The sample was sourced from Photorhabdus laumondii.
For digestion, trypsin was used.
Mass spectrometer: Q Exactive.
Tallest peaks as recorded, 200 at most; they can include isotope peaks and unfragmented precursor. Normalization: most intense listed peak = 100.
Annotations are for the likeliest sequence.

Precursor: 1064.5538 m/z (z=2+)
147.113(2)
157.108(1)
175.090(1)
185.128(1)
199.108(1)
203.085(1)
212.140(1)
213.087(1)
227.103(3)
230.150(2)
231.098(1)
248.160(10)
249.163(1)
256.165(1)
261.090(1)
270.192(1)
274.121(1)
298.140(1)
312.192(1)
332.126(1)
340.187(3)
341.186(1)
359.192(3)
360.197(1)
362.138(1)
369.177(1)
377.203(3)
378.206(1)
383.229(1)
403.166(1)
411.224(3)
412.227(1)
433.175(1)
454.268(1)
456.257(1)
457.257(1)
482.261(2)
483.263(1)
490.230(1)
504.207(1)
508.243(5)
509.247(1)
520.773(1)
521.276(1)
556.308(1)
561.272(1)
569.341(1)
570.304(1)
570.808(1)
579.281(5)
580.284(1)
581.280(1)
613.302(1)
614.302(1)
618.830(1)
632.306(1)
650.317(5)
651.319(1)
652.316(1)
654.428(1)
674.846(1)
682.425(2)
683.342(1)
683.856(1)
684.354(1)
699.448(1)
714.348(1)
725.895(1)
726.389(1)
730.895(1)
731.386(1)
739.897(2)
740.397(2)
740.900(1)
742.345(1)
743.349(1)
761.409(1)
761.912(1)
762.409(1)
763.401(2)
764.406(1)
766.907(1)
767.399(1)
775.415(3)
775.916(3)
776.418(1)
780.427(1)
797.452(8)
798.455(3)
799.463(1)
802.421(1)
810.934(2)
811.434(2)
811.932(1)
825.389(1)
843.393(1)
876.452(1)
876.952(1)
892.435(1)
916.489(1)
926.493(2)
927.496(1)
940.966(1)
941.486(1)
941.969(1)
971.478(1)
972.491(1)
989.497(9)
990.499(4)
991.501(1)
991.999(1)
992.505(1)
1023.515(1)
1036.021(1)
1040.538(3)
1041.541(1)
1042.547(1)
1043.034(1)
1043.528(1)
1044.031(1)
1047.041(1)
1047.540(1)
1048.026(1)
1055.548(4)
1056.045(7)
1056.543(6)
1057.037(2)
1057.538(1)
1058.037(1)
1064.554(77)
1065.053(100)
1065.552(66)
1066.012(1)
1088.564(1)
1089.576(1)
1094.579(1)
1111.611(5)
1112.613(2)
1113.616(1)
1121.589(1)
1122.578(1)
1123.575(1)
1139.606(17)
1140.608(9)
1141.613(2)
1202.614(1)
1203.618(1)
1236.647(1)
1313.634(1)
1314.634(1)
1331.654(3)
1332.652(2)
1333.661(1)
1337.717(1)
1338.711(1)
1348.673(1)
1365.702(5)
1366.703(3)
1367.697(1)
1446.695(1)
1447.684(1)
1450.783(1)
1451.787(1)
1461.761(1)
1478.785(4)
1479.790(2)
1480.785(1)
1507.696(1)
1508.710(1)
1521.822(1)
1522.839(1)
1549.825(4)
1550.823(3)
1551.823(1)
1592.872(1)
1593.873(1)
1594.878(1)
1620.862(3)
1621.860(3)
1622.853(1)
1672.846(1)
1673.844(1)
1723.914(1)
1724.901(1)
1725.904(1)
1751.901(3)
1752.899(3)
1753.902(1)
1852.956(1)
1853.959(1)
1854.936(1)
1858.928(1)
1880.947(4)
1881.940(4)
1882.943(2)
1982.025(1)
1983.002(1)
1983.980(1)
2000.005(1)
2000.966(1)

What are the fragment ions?
147.113 = y1; 248.160 = y2; 377.203 = y3; 508.243 = y4; 579.281 = y5; 650.317 = y6; 763.401 = y7; 989.497 = y9; 1088.564 = y10; 1202.614 = y11; 1331.654 = y12; 1672.846 = y15; 270.192 = b2; 456.257 = b4; 569.341 = b5; 682.425 = b6; 797.452 = b7; 926.493 = b8; 1040.538 = b9; 520.773 = b9²⁺; 1139.606 = b10; 570.304 = b10²⁺; 618.830 = b11²⁺; 1365.702 = b12; 1478.785 = b13; 739.897 = b13²⁺; 1549.825 = b14; 775.415 = b14²⁺; 1620.862 = b15; 810.934 = b15²⁺; 1751.901 = b16; 876.452 = b16²⁺; 1880.947 = b17; 230.150 = y2-H2O; 359.192 = y3-H2O; 490.230 = y4-H2O; 561.272 = y5-H2O; 632.306 = y6-H2O; 971.478 = y9-H2O; 1313.634 = y12-H2O; 780.427 = b7-NH3; 1023.515 = b9-NH3; 1121.589 = b10-H2O; 1122.578 = b10-NH3; 1348.673 = b12-NH3; 674.846 = b12-NH3²⁺; 1461.761 = b13-NH3; 730.895 = b13-H2O²⁺; 731.386 = b13-NH3²⁺; 766.907 = b14-NH3²⁺; 802.421 = b15-NH3²⁺; 654.428 = a6; 1111.611 = a10; 1337.717 = a12; 1450.783 = a13; 1521.822 = a14; 1592.872 = a15; 1723.914 = a16; 1852.956 = a17; 1055.548 = precursor-H2O²⁺; 1056.045 = precursor-NH3²⁺; 1064.554 = precursor²⁺; 175.090 = int AM-CO; 185.128 = int IA; 199.108 = int PE-CO; 203.085 = int AM; 213.087 = int ET-H2O; 227.103 = int PE; 231.098 = int ET; 256.165 = int IAA; 261.090 = int ME; 274.121 = int AAM; 332.126 = int AME; 340.187 = int PEI; 362.138 = int MET; 403.166 = int AAME; 411.224 = int PEIA; 433.175 = int AMET; 482.261 = int PEIAA; 613.302 = int PEIAAM; 249.163 = y2 iso1; 341.186 = int PEI iso1; 360.197 = y3-H2O iso1; 378.206 = y3 iso1; 412.227 = int PEIA iso1; 457.257 = b4 iso1; 483.263 = int PEIAA iso1; 509.247 = y4 iso1; 521.276 = b9²⁺ iso1; 570.808 = b10²⁺ iso1; 580.284 = y5 iso1; 581.280 = y5 iso2; 614.302 = int PEIAAM iso1; 651.319 = y6 iso1; 652.316 = y6 iso2; 740.397 = b13²⁺ iso1; 740.900 = b13²⁺ iso2; 764.406 = y7 iso1; 767.399 = b14-NH3²⁺ iso1; 775.916 = b14²⁺ iso1; 776.418 = b14²⁺ iso2; 798.455 = b7 iso1; 799.463 = b7 iso2; 811.434 = b15²⁺ iso1; 811.932 = b15²⁺ iso2; 876.952 = b16²⁺ iso1; 927.496 = b8 iso1; 972.491 = y9-H2O iso1; 990.499 = y9 iso1; 991.501 = y9 iso2; 992.505 = y9 iso3; 1041.541 = b9 iso1; 1042.547 = b9 iso2; 1056.543 = precursor-NH3²⁺ iso1; 1057.037 = precursor-NH3²⁺ iso2; 1057.538 = precursor-NH3²⁺ iso3; 1065.053 = precursor²⁺ iso1; 1065.552 = precursor²⁺ iso2; 1089.576 = y10 iso1; 1112.613 = a10 iso1; 1113.616 = a10 iso2; 1123.575 = b10-NH3 iso1; 1140.608 = b10 iso1; 1141.613 = b10 iso2; 1203.618 = y11 iso1; 1314.634 = y12-H2O iso1; 1332.652 = y12 iso1; 1333.661 = y12 iso2; 1338.711 = a12 iso1; 1366.703 = b12 iso1; 1367.697 = b12 iso2; 1451.787 = a13 iso1; 1479.790 = b13 iso1; 1480.785 = b13 iso2; 1522.839 = a14 iso1; 1550.823 = b14 iso1; 1551.823 = b14 iso2; 1593.873 = a15 iso1; 1594.878 = a15 iso2; 1621.860 = b15 iso1; 1622.853 = b15 iso2; 1673.844 = y15 iso1; 1724.901 = a16 iso1; 1725.904 = a16 iso2; 1752.899 = b16 iso1; 1753.902 = b16 iso2; 1853.959 = a17 iso1; 1854.936 = a17 iso2; 1881.940 = b17 iso1; 1882.943 = b17 iso2

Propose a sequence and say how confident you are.
RLGELIDENVPEIAAMETK
Estimated probability: 0.99

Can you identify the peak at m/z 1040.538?
What appears at m/z 1040.538 is b9, namely the first 9 residues (RLGELIDEN), charge 1+.